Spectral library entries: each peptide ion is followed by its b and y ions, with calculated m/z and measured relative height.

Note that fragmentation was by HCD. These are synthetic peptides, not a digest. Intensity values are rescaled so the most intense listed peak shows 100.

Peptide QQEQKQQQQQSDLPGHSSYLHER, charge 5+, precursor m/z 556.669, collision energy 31
175.119: 6 y1; 221.114: 4 y3++; 257.124: 9 b2; 277.656: 1 y4++; 304.162: 6 y2
343.502: 5 y8+++; 359.188: 1 y5++; 362.509: 1 y9+++; 385.693: 2 b6++; 386.167: 2 b3
394.860: 50 y10+++; 402.704: 1 y6++; 432.555: 14 y11+++; 441.220: 18 y3; 446.220: 6 y7++
449.723: 2 b7++; 499.908: 4 y13+++; 513.752: 4 b8++; 514.749: 21 y8++; 542.594: 1 y14+++
543.260: 20 y9++; 554.305: 6 y4; 577.781: 4 b9++; 591.786: 100 y10++; 630.301: 1 b16+++
641.810: 1 b10++; 642.321: 4 b5; 648.328: 12 y11++; 659.312: 2 b17+++; 685.326: 2 b11++
705.842: 8 y12++; 717.368: 4 y5; 742.840: 3 b12++; 749.358: 14 y13++; 756.037: 1 y19+++
770.379: 2 b6; 804.400: 8 y6; 813.387: 3 y14++; 891.432: 12 y7; 898.438: 1 b7
1028.491: 1 y8; 1085.512: 2 y9; 1182.565: 3 y10

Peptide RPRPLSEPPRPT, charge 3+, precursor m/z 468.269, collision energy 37
205.635: 9 b3++; 217.118: 38 y2; 254.161: 25 b2; 284.166: 14 y5++; 310.703: 3 b5++
354.219: 8 b6++; 373.219: 5 y3; 418.741: 60 b7++; 467.267: 31 b8++; 470.272: 34 y4
515.793: 13 b9++; 567.325: 100 y5; 593.844: 2 b10++; 620.399: 2 b5; 623.849: 37 y11++
642.370: 2 b11++; 696.367: 6 y6; 707.431: 1 b6; 783.400: 15 y7; 836.474: 4 b7
896.484: 3 y8; 993.536: 18 y9; 1030.579: 2 b9

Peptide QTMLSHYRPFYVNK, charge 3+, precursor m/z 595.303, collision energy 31
147.113: 67 y1; 230.114: 11 b2; 261.156: 49 y2; 360.224: 10 y3; 361.154: 3 b3
543.790: 26 y8++; 612.320: 39 y9++; 655.836: 100 y10++; 712.378: 59 y11++; 762.377: 6 b12++
767.409: 15 y6; 777.898: 66 y12++; 819.398: 6 b13++; 828.422: 29 y13++; 1086.573: 11 y8

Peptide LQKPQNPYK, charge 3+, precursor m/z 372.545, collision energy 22
147.113: 11 y1; 204.118: 4 y3++; 242.150: 13 b2; 310.176: 3 y2; 355.203: 2 b6++
370.245: 1 b3; 373.695: 10 y6++; 403.730: 6 b7++; 407.229: 20 y3; 437.743: 100 y7++
501.772: 60 y8++; 521.272: 7 y4; 595.356: 1 b5; 649.330: 2 y5; 709.399: 3 b6
746.383: 52 y6; 874.478: 1 y7

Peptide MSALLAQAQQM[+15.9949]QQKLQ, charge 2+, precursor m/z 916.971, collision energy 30
147.076: 22 y1; 219.080: 13 b2; 260.160: 25 y2; 290.117: 100 b3; 388.255: 53 y3
403.201: 71 b4; 516.285: 36 b5; 587.322: 24 b6; 644.373: 13 y5; 659.333: 2 y11++
715.381: 15 b7; 786.418: 16 b8; 791.408: 20 y6; 914.476: 6 b9; 919.467: 16 y7
1042.535: 6 b10; 1047.525: 19 y8; 1118.562: 38 y9; 1189.570: 3 b11; 1246.621: 26 y10
1317.629: 43 b12; 1317.658: 43 y11; 1430.742: 17 y12; 1445.688: 3 b13

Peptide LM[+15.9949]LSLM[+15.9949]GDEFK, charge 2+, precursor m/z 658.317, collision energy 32
147.113: 11 y1; 261.127: 92 b2; 294.181: 17 y2; 374.211: 17 b3; 423.224: 7 y3
428.199: 1 y7++; 461.243: 7 b4; 528.258: 4 y9++; 538.251: 5 y4; 595.272: 26 y5
601.775: 8 y10++; 721.362: 1 b6; 742.308: 26 y6; 855.392: 24 y7; 942.424: 75 y8
1055.508: 100 y9; 1202.543: 5 y10

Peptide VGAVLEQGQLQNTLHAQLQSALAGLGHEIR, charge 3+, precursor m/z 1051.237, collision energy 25
175.119: 10 y1; 228.134: 40 b3; 288.203: 13 y2; 327.203: 34 b4; 417.246: 5 y3
426.738: 1 y8++; 440.287: 34 b5; 483.280: 2 y9++; 518.799: 2 y10++; 554.305: 8 y4
562.315: 6 y11++; 569.329: 30 b6; 611.326: 24 y5; 626.344: 8 y12++; 682.886: 5 y13++
697.388: 32 b7; 724.410: 7 y6; 746.915: 6 y14++; 754.409: 8 b8; 781.432: 39 y7
782.434: 25 y15++; 794.926: 4 b15++; 830.444: 5 b16++; 850.963: 22 y16++; 852.469: 32 y8
882.468: 16 b9; 894.474: 12 b17++; 907.505: 10 y17++; 951.016: 17 b18++; 958.029: 11 y18++
965.553: 23 y9; 995.552: 18 b10; 1015.045: 54 b19++; 1015.051: 54 y19++; 1036.590: 16 y10
1058.561: 8 b20++; 1079.080: 37 y20++; 1094.079: 11 b21++; 1123.611: 33 b11; 1123.622: 33 y11
1135.622: 43 y21++; 1150.621: 13 b22++; 1186.140: 11 b23++; 1199.651: 17 y22++; 1214.651: 5 b24++
1228.162: 100 y23++; 1237.654: 3 b12; 1251.680: 14 y12; 1271.193: 6 b25++; 1292.191: 60 y24++
1299.703: 2 b26++; 1338.701: 2 b13; 1356.712: 74 y25++; 1364.765: 9 y13; 1368.233: 4 b27++
1413.255: 47 y26++; 1432.754: 7 b28++; 1451.785: 2 b14; 1462.789: 4 y27++; 1489.296: 5 b29++
1492.823: 4 y14; 1563.860: 4 y15; 1588.844: 4 b15; 1659.881: 2 b16; 1787.940: 2 b17

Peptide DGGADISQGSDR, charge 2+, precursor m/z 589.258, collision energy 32
173.056: 11 b2; 175.119: 10 y1; 230.077: 44 b3; 290.146: 2 y2; 301.114: 16 b4
325.149: 1 y6++; 377.178: 3 y3; 381.691: 1 y7++; 416.141: 25 b5; 434.199: 21 y4
529.225: 4 b6; 562.258: 14 y5; 616.257: 1 b7; 649.290: 100 y6; 762.374: 32 y7
877.401: 46 y8; 948.438: 8 y9; 1005.460: 4 y10

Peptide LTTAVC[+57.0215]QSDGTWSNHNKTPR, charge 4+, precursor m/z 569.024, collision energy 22
215.139: 41 b2; 316.187: 2 b3; 380.528: 7 y9+++; 387.224: 12 b4; 414.211: 3 y10+++
433.218: 9 y11+++; 471.560: 8 y12+++; 477.249: 12 y8++; 486.292: 22 b5; 500.571: 10 y13+++
543.257: 7 y14+++; 570.289: 36 y9++; 596.601: 45 y15+++; 620.813: 10 y10++; 629.624: 32 y16+++
646.323: 6 b6; 649.323: 49 y11++; 653.303: 26 y17+++; 686.985: 100 y18+++; 706.837: 60 y12++
720.668: 23 y19+++; 750.353: 57 y13++; 774.381: 6 b7; 814.382: 17 y14++; 894.398: 14 y15++
943.932: 8 y16++

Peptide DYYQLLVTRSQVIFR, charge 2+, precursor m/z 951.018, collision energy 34
175.119: 49 y1; 279.098: 36 b2; 322.187: 8 y2; 435.271: 7 y3; 442.161: 19 b3
570.219: 19 b4; 609.870: 4 y10++; 662.398: 6 y5; 666.411: 7 y11++; 683.304: 16 b5
730.441: 4 y12++; 749.430: 14 y6; 796.388: 9 b6; 811.972: 6 y13++; 893.504: 100 y14++
895.456: 5 b7; 1152.605: 5 b9; 1367.695: 6 b11; 1466.764: 10 b12; 1579.848: 7 b13

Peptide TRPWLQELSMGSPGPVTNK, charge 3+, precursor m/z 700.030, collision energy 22
147.113: 18 y1; 258.156: 8 b2; 261.156: 11 y2; 356.703: 53 y7++; 362.203: 9 y3
456.240: 23 b7++; 494.250: 8 y10++; 512.782: 37 b8++; 537.766: 8 y11++; 556.298: 43 b9++
558.325: 7 y5; 621.819: 7 b10++; 650.329: 28 b11++; 654.372: 8 b5; 693.845: 27 b12++
712.399: 100 y7; 782.431: 22 b6; 799.431: 27 y8; 856.452: 82 y9; 911.473: 24 b7
920.967: 10 y17++; 987.493: 21 y10; 1024.557: 10 b8; 1074.525: 36 y11; 1111.589: 20 b9

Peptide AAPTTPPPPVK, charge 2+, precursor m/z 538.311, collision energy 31
143.081: 5 b2; 147.113: 4 y1; 240.134: 2 b3; 246.181: 1 y2; 269.173: 1 y5++
317.700: 12 y6++; 341.182: 1 b4; 343.234: 4 y3; 368.224: 5 y7++; 440.287: 17 y4
442.230: 3 b5; 467.274: 63 y9++; 502.792: 1 y10++; 537.340: 26 y5; 634.392: 100 y6
735.440: 34 y7; 836.488: 18 y8; 933.540: 11 y9